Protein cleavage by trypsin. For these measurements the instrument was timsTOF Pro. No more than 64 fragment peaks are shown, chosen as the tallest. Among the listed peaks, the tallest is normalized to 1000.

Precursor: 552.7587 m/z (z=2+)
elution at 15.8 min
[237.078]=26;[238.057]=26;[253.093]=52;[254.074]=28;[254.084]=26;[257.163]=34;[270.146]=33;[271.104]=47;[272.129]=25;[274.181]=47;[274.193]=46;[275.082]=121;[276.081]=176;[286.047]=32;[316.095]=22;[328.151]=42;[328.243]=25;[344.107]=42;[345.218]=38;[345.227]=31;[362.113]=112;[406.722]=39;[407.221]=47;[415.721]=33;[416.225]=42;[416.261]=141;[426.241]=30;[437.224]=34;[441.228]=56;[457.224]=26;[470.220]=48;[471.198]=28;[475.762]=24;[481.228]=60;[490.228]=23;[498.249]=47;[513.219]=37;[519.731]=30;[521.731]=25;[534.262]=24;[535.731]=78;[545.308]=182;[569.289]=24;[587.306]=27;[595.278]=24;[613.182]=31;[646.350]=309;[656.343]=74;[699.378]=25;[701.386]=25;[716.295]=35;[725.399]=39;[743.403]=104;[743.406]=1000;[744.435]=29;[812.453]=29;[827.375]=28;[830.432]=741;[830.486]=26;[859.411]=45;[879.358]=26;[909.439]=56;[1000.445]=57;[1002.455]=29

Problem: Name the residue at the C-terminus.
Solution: Residue: arginine (R).

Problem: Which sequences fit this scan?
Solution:
- NC(+57.02)SPTEAAVR, 99%

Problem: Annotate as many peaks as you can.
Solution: 274.193 (y2), 345.227 (y3), 416.261 (y4), 545.308 (y5), 646.350 (y6), 743.406 (y7), 830.432 (y8), 415.721 (y8 2+), 275.082 (b2), 362.113 (b3), 257.163 (y2-NH3), 725.399 (y7-H2O), 406.722 (y8-H2O 2+), 344.107 (b3-H2O), 328.151 (internal-PTE)

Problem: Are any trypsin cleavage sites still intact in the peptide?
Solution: No missed sites.

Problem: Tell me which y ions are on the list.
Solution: y2, y3, y4, y5, y6, y7 and y8.

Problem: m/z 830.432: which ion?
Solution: The ion y8 gives the peak at m/z 830.432; it corresponds to the last 8 residues (SPTEAAVR), charge 1+.

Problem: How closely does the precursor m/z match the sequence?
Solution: Computed m/z 552.7588, giving -0.1 ppm error.